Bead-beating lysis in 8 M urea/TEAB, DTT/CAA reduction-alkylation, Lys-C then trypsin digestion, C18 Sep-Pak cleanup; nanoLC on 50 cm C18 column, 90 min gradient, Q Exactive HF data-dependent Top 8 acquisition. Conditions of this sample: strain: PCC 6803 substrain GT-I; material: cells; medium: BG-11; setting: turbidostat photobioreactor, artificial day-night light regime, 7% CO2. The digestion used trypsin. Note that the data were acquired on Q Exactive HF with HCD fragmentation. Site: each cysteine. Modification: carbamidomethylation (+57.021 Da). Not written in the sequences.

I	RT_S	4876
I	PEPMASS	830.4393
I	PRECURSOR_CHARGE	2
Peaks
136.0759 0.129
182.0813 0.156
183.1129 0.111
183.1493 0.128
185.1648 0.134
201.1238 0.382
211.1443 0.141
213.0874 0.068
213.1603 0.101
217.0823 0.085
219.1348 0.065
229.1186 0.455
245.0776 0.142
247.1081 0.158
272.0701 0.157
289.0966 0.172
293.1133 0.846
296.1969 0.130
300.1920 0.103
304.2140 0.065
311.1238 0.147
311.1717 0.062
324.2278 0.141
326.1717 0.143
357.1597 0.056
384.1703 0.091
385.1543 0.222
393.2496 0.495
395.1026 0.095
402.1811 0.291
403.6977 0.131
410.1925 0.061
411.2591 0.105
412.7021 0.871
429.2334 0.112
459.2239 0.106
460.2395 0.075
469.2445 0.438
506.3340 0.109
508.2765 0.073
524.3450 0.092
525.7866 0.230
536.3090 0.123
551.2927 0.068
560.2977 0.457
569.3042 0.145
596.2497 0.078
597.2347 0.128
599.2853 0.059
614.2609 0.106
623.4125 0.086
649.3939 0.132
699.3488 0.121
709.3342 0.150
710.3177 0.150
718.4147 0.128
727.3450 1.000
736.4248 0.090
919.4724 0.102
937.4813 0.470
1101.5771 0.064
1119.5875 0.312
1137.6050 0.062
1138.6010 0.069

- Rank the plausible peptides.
  QCLPDLPIISLVEY, probability 99%

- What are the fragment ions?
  {"182.0813": "y1", "311.1238": "y2", "410.1925": "y3", "289.0966": "b2", "402.1811": "b3", "614.2609": "b5", "727.3450": "b6", "937.4813": "b8", "1137.6050": "b10", "293.1133": "y2-H2O", "272.0701": "b2-NH3", "384.1703": "b3-H2O", "385.1543": "b3-NH3", "596.2497": "b5-H2O", "597.2347": "b5-NH3", "709.3342": "b6-H2O", "710.3177": "b6-NH3", "919.4724": "b8-H2O", "1119.5875": "b10-H2O", "699.3488": "a6", "183.1129": "int IS-H2O", "183.1493": "int LP-CO", "185.1648": "int LV-CO", "201.1238": "int IS", "211.1443": "int LP", "213.0874": "int PD", "213.1603": "int LV", "229.1186": "int DL", "300.1920": "int SLV", "324.2278": "int LPI", "326.1717": "int LPD", "411.2591": "int PIIS", "429.2334": "int SLVE", "524.3450": "int PIISL", "536.3090": "int PDLPI", "623.4125": "int PIISLV", "649.3939": "int PDLPII", "136.0759": "imm. Y", "1138.6010": "b10 M+1"}

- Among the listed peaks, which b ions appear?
  b2, b3, b5, b6, b8 and b10.

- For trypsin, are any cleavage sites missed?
  The peptide contains none.

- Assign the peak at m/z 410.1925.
  m/z 410.1925 is labelled y3, which refers to the last 3 residues (VEY), charge 1+.

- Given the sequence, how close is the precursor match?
  Using the theoretical m/z of 830.4367, one obtains an error of +3.1 ppm.